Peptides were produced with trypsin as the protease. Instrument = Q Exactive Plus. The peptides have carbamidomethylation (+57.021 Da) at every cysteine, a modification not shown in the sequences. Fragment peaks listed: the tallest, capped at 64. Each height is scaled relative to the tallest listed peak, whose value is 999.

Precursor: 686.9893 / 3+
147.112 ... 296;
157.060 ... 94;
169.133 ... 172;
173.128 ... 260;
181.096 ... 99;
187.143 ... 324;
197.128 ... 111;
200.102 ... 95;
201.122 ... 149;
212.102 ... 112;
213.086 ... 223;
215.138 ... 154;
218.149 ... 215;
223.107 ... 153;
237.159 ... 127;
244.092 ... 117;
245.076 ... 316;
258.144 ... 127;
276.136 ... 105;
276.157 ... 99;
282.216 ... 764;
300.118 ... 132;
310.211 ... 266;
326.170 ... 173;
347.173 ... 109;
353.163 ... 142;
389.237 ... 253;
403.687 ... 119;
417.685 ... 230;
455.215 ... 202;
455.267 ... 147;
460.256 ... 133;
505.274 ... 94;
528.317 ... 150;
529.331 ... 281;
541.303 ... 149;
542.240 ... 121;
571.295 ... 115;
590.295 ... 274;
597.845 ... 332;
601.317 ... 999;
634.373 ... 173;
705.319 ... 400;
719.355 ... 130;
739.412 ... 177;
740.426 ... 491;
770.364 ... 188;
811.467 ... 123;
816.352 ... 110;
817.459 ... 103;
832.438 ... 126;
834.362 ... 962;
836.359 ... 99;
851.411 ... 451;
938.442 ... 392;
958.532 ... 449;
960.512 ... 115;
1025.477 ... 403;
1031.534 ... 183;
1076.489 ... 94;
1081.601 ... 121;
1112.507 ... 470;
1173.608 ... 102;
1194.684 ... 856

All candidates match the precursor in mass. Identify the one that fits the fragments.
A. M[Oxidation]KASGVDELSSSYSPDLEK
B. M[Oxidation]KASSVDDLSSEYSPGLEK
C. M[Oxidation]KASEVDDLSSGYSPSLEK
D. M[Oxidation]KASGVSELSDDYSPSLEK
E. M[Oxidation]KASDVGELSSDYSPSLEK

A; M[Oxidation]KASGVDELSSSYSPDLEK. Series b and y, matched ions: 15 for A, 5 for B, 5 for C, 8 for D and 12 for E.

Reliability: 0.99
Peak assignments: 147.11 (y(1)) | 258.14 (y(2)-18) | 276.14 (b(2)) | 276.16 (y(2)) | 300.12 (internal SPD) | 326.17 (internal PDL) | 347.17 (b(3)) | 353.16 (b(7)(2+)) | 389.24 (y(3)) | 417.69 (b(8)(2+)) | 455.22 (internal PDLE) | 590.30 (b(6)) | 601.32 (y(5)) | 705.32 (b(7)) | 770.36 (b(8)-64) | 816.35 (b(8)-18) | 834.36 (b(8)) | 851.41 (y(7)) | 938.44 (y(8)) | 1025.48 (y(9)) | 1112.51 (y(10))